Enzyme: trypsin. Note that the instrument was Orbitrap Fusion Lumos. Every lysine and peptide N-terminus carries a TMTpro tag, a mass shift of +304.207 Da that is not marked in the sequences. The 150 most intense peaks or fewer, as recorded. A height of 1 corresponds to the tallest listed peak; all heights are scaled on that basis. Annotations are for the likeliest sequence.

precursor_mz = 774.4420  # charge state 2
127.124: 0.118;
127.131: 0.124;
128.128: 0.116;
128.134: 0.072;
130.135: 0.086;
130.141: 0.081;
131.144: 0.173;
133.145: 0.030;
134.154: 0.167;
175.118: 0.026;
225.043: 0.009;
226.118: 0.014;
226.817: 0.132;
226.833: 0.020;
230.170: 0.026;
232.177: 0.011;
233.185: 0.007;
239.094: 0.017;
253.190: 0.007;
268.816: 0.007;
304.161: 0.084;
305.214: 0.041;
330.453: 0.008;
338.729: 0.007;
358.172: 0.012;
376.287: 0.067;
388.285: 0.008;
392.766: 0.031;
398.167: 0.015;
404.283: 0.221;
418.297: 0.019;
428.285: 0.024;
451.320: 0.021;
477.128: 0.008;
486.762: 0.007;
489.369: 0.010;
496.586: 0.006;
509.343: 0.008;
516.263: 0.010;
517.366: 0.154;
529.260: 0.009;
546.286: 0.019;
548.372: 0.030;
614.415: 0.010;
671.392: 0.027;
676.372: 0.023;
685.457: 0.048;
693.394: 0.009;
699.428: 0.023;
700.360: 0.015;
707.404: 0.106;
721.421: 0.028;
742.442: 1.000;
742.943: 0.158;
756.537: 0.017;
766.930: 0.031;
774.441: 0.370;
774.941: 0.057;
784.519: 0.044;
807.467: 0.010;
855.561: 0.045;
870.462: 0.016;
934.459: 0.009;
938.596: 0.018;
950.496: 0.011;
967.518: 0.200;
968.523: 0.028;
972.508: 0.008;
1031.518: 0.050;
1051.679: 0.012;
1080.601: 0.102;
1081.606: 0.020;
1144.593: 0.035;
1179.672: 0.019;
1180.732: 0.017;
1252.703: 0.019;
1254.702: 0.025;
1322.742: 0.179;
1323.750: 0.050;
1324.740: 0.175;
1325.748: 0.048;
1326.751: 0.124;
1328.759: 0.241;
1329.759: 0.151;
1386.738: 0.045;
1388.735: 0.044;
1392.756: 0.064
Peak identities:
175.118 → y1 +R
304.161 → y2 +E
546.286 → y4 +LE
934.459 → y8
1031.518 → y9 +P
516.263 → y9++
1144.593 → y10 +L
404.283 → b1 +V
517.366 → b2 +L
614.415 → b3 +P
685.457 → b4 +A
784.519 → b5 +V
855.561 → b6 +A
529.260 → y4-NH3
700.360 → y6-CH4SO
870.462 → y8-CH4SO
967.518 → y9-CH4SO
1080.601 → y10-CH4SO
938.596 → b7-CH4SO
1051.679 → b8-CH4SO
376.287 → a1
489.369 → a2
742.442 → parent-CH4SO++
774.441 → parent++
305.214 → intact tag
127.124 → tag reporter
127.131 → tag reporter
128.128 → tag reporter
128.134 → tag reporter
130.135 → tag reporter
130.141 → tag reporter
131.144 → tag reporter
133.145 → tag reporter
134.154 → tag reporter
742.943 → parent-CH4SO++ iso1
774.941 → parent++ iso1
968.523 → y9-CH4SO iso1
1081.606 → y10-CH4SO iso1
ID: VLPAVAM(ox)LEER (99%)
Mass error: -1.2 ppm; Share of listed intensity explained: 66%; Bond coverage: 9 of 10; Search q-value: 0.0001; Order taken from the database: L8-E9